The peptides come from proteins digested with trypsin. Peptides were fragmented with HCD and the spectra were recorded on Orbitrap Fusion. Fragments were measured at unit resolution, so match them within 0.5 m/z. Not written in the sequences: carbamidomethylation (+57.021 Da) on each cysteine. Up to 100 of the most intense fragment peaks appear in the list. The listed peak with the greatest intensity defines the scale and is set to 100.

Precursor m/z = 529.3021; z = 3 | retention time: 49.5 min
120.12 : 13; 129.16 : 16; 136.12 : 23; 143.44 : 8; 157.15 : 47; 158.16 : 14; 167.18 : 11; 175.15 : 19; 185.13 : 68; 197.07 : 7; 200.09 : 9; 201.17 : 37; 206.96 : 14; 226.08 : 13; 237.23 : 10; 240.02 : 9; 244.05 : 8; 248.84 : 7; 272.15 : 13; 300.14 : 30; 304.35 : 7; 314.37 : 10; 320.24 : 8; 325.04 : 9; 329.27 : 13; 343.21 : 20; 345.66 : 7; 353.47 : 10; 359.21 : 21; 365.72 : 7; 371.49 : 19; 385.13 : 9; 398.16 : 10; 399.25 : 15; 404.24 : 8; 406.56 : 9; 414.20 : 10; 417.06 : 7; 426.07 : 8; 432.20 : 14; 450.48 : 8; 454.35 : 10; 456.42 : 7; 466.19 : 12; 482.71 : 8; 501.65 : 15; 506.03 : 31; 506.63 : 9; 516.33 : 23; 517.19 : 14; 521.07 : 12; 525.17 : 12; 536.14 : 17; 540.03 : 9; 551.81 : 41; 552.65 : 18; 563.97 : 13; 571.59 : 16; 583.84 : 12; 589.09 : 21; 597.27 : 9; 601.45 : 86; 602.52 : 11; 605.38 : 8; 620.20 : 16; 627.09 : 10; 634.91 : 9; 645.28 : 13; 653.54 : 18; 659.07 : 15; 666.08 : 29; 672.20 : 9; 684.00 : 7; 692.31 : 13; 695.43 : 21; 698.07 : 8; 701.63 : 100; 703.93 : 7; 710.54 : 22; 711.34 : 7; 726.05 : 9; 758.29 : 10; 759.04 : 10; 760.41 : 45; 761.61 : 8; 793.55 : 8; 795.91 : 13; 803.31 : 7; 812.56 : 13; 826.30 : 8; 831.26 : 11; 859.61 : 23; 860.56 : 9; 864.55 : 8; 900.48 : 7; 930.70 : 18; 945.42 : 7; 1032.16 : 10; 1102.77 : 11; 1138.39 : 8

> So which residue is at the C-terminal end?
Arginine [R].

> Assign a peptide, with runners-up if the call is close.
AIAEVATAVTKGDLAR (0.99)

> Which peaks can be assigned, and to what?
{"175.15": "y1", "359.21": "y3", "760.41": "y7", "859.61": "y8", "516.33": "y10^2", "551.81": "y11^2", "601.45": "y12^2", "666.08": "y13^2", "701.63": "y14^2", "506.03": "y15^3", "185.13": "b2", "385.13": "b4", "167.18": "b2-H2O", "605.38": "b13-H2O^2", "157.15": "a2 or y1-H2O", "860.56": "y8+i"}

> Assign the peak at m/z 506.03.
m/z: 506.03 | Ion: y15^3 | Description: the last 15 residues (IAEVATAVTKGDLAR), charge 3+

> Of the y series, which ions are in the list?
y1, y3, y7, y8, y10, y11, y12, y13, y14 and y15.

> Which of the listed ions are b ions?
b2 and b4.

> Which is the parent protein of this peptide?
histidine kinase (KEC54_09565, A0AAX3WLS2), residues 937 to 952 (shared; other genes: 1).